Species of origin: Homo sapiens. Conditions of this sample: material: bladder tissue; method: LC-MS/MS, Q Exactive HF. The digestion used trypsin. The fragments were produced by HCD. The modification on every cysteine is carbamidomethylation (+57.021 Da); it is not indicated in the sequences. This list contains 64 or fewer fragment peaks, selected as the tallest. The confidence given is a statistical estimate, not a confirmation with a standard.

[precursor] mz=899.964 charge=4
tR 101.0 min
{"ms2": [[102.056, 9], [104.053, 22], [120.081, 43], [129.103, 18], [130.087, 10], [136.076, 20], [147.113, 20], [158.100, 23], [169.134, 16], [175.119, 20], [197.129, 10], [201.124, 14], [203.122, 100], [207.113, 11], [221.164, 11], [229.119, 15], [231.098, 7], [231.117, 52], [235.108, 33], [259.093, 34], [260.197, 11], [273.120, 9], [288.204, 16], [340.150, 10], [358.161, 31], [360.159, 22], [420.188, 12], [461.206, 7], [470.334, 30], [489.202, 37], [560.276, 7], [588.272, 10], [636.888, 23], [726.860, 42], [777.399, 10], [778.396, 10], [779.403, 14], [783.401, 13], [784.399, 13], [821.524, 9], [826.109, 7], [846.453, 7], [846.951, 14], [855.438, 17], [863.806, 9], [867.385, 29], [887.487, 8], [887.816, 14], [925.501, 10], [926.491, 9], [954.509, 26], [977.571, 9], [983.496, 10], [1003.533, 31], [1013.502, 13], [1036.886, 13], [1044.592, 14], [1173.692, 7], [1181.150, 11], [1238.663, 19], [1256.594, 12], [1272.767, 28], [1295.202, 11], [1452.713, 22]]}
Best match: MVEEVFSNAIDCLSDEDKKLPQVEHVLPLLK selected as M+1
Estimated confidence: favoured, 70%
Other possibilities: MVEEVFSN[Deamidated]AIDCLSDEDKKLPQVEHVLPLLK [outside chance, 20%]
A deamidated peptide is hard to tell from a heavier isotope of the unmodified one.
Precursor neutral mass: 3595.827 Da (M+1 peak)
Ions assigned, taking the likeliest candidate:
| m/z | ion |
|---|---|
| 102.06 | imm(E) |
| 104.05 | imm(M) |
| 120.08 | imm(F) |
| 129.10 | y1-H2O |
| 130.09 | y1-NH3 |
| 147.11 | y1 |
| 201.12 | internal LS |
| 203.12 | a2 |
| 207.11 | internal FS-CO |
| 229.12 | internal VE |
| 231.10 | internal EE-CO |
| 231.12 | b2 |
| 235.11 | internal FS |
| 259.09 | internal EE |
| 260.20 | y2 |
| 273.12 | internal SNA |
| 340.15 | internal VEE-H2O |
| 358.16 | internal VEE |
| 360.16 | b3 |
| 420.19 | internal FSNA |
| 461.21 | a4 |
| 470.33 | y4 |
| 489.20 | b4 |
| 560.28 | a5 |
| 588.27 | b5 |
| 636.89 | y11 2+ |
| 821.52 | y14 2+ |
| 826.11 | y21 3+ |
| 863.81 | y22 3+ |
| 887.49 | y23 3+ |
| 887.82 | y23 3+ iso1 |
| 925.50 | y24 3+ |
| 954.51 | y25 3+ |
| 1003.53 | y26 3+ |
| 1044.59 | y18 2+ |
| 1181.15 | y20 2+ |
| 1238.66 | y21 2+ |
| 1272.77 | y11 |
| 1295.20 | y22 2+ |